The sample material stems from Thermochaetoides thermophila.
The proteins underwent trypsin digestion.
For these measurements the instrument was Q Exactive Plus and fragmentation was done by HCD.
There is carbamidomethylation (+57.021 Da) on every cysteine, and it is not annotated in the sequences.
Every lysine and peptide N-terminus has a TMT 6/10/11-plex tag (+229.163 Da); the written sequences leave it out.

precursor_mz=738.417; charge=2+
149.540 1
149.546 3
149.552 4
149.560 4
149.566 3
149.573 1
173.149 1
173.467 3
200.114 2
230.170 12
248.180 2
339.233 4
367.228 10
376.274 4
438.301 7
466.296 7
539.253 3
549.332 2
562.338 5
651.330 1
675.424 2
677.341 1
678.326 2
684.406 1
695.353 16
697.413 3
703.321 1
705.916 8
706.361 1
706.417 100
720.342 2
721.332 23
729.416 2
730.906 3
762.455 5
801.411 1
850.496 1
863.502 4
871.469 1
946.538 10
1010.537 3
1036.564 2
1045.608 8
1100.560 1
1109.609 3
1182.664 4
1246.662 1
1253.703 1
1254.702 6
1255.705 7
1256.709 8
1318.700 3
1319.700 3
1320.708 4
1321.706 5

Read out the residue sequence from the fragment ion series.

In neutral form, the 2+ precursor at m/z 738.417 has a mass of 1474.819 Da.

y-ion series, C-terminus onward, starting at 19.018 (water plus a proton):
y1 376.274: +357.256 = K(+229.16)
y(n) 562.338: +186.064 = tentatively W, or A + D, or E + G, order unknown
y(n) 675.424: +113.086 = L/I
y(n) 762.455: +87.031 = S
y(n) 863.502: +101.047 = T
y(n) 1010.537: +147.035 = M(+15.99)
y(n) 1109.609: +99.072 = V
Remaining mass between the last y ion and MH+: 366.22 = H with the terminal +229.16

For the b series, read from the N-terminus and start from a proton (1.007):
b1 367.228: +366.221 = H with the terminal +229.16
b2 466.296: +99.068 = V
b(n) 801.411: +335.115 = an unread stretch
b(n) 1100.560: +299.149 = tentatively L/I + W, order unknown
What remains between the final b ion and the whole peptide (MH+, less water)? 357.26 = K(+229.16)

What the steps support is HVM[Oxidation]TSL<gap 186.064>K; they leave the rest open. Mass does not tell L from I, so L stands for either.

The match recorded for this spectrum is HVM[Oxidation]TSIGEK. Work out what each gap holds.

186.064: GE, 186.064 by calculation
Its calculated mass is 1474.822 Da, and the precursor gives 1474.819.

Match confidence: 0.99
What each peak is: 376.274 (y1), 562.338 (y3), 675.424 (y4), 762.455 (y5), 863.502 (y6), 1010.537 (y7), 1109.609 (y8), 367.228 (b1), 466.296 (b2), 801.411 (b5), 1100.560 (b8), 946.538 (y7-CH4SO), 1045.608 (y8-CH4SO), 549.332 (b3-CH4SO), 850.496 (b6-CH4SO), 1036.564 (b8-CH4SO), 339.233 (a1), 438.301 (a2), 706.417 (p-CH4SO++), 729.416 (p-H2O++), 230.170 (intact tag)